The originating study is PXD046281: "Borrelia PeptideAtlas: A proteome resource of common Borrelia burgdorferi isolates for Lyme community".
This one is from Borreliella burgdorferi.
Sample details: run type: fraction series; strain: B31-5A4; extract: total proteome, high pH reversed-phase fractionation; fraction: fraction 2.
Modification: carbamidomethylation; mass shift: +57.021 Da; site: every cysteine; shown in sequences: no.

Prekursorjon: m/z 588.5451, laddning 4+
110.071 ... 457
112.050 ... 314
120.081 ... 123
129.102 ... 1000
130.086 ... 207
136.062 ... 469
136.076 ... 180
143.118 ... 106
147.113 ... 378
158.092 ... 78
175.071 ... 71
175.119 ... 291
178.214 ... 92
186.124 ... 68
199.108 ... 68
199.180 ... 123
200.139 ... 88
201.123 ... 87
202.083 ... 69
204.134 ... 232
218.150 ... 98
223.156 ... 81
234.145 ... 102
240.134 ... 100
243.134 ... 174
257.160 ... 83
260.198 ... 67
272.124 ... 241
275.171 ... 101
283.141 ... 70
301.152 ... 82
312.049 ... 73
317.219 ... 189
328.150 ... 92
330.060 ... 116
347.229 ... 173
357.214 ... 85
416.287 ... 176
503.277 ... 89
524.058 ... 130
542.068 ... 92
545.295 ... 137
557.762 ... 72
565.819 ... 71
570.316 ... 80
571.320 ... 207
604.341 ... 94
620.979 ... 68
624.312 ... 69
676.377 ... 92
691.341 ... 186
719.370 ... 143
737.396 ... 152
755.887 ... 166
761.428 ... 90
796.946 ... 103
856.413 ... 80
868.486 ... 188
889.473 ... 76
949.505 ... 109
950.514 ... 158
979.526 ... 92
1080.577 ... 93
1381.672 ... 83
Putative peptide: unknown